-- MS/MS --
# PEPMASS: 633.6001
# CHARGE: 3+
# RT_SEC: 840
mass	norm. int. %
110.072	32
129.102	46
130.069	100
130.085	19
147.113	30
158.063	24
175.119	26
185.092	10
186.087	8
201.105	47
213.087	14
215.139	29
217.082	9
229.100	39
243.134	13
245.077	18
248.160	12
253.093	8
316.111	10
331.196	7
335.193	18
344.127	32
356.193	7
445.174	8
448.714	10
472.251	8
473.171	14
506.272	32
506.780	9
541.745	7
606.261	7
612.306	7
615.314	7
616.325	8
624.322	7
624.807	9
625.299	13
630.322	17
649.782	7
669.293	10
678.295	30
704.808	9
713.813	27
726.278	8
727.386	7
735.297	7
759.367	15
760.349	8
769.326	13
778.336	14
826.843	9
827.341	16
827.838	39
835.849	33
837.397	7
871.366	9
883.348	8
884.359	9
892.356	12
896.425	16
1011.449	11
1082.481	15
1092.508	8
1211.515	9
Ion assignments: 110.072 [Imm-H] | 129.102 [y(1)-18] | 130.069 [a(1)] | 130.085 [y(1)-17] | 147.113 [y(1)] | 158.063 [b(1)] | 201.105 [a(2)] | 217.082 [internal SE] | 229.100 [b(2)] | 245.077 [internal DE] | 248.160 [y(2)] | 253.093 [internal DH] | 316.111 [internal ADE] | 335.193 [y(3)] | 344.127 [b(3)] | 445.174 [a(4)] | 448.714 [y(8)^2] | 472.251 [y(4)] | 473.171 [b(4)] | 541.745 [y(10)^2] | 606.261 [y(11)^2] | 612.306 [y(6)-18] | 630.322 [y(6)] | 649.782 [y(12)^2] | 669.293 [y(13)-18^2] | 678.295 [y(13)^2] | 704.808 [y(14)-18^2] | 713.813 [y(14)^2] | 759.367 [y(7)] | 769.326 [y(15)-18^2] | 778.336 [y(15)^2] | 826.843 [y(16)-18^2] | 827.341 [y(16)-17^2] | 835.849 [y(16)^2] | 871.366 [y(17)^2] | 896.425 [y(8)] | 1011.449 [y(9)] | 1082.481 [y(10)] | 1211.515 [y(11)]
Candidate: [+26.0157]-MADEAGSEADHEGTHSTK - 0.90
Modified residues: an acetaldehyde adduct on the N-terminus | Theoretical neutral mass: 1897.7748 Da | Share of listed intensity explained: 71% | Protein: Fibrinogen alpha chain (FGA, P02671) | Protein positions: 603-620 | Organism: Homo sapiens | Order taken from the database: G13-T14

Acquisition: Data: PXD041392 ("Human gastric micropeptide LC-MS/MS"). The origin of the sample is Homo sapiens. Sample details: extract: 3-10 kDa ultrafiltration fraction. Protein cleavage by trypsin. Instrument = Orbitrap Fusion Lumos; fragmentation = HCD.